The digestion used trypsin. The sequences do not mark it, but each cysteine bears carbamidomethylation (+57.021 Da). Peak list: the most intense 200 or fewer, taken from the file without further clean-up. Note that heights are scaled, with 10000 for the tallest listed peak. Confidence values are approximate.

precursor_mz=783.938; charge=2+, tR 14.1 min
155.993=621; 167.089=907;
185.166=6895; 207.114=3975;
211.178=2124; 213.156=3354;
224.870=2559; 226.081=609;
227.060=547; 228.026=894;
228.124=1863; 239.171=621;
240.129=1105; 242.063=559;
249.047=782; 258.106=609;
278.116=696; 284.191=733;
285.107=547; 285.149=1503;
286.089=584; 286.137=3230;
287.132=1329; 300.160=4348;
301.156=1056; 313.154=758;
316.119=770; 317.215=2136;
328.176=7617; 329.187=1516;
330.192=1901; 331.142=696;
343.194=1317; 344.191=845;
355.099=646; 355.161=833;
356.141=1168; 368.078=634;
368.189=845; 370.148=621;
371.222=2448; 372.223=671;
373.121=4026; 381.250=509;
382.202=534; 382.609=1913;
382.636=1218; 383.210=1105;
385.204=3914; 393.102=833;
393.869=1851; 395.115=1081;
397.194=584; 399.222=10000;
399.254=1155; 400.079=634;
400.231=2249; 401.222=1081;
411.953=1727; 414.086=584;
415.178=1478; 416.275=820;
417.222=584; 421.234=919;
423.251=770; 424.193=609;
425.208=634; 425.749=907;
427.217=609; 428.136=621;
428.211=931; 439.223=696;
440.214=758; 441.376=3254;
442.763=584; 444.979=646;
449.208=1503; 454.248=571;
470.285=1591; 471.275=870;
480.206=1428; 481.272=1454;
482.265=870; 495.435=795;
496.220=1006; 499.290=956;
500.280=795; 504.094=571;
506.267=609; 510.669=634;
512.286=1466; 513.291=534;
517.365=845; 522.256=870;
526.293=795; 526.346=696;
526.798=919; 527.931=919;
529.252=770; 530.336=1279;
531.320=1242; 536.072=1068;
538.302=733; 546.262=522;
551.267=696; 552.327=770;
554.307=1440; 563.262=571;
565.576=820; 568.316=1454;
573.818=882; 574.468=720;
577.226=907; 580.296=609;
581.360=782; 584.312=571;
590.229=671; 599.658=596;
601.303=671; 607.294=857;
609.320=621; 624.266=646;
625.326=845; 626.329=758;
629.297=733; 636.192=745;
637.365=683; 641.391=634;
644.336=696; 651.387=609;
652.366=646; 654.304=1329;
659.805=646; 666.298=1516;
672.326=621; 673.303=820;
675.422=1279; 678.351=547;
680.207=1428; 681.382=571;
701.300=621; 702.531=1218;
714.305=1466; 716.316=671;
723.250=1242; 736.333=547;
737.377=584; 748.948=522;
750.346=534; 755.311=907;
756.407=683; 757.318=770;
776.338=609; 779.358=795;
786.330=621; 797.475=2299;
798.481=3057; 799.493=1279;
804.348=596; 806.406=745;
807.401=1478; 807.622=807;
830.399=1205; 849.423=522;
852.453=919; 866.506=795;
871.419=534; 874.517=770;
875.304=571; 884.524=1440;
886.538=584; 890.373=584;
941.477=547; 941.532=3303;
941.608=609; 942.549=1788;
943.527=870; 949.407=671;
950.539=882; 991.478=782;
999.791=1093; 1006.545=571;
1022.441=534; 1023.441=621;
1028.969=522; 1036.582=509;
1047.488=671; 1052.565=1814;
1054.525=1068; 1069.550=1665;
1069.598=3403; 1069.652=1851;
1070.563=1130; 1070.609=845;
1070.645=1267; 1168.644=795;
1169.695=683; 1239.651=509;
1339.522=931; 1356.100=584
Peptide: VLDAVQGSPAVNVAVK, 0.99
Chemical formula: C69H119N19O22
Calculated monoisotopic mass: 1565.8777 Da
Intensity explained: 21%
Backbone bonds with an ion: 8 of 15
Observed mass: 1565.861 Da
Residues whose order the peaks leave open: V1-L2, D3-A4, P9-V11, N12-V13, A14-K16
Matched peaks: 399.222 -> b4+; 185.166 -> a2+; 1069.598 -> y11+; 213.156 -> b2+; 941.532 -> y10+; 286.137 -> internal-DAV; 797.475 -> y8+; 317.215 -> y3+; 1052.565 -> y11-NH3+; 481.272 -> internal-PAVNV; 884.524 -> y9+; 530.336 -> y5+; 399.254 -> y8++; 526.798 -> y11-NH3++; 471.275 -> y10++; 1070.609 -> y11+ 13C; 526.293 -> y11-H2O++; 866.506 -> y9-H2O+; 1168.644 -> y12+; 609.320 -> b6-NH3+; 442.763 -> y9++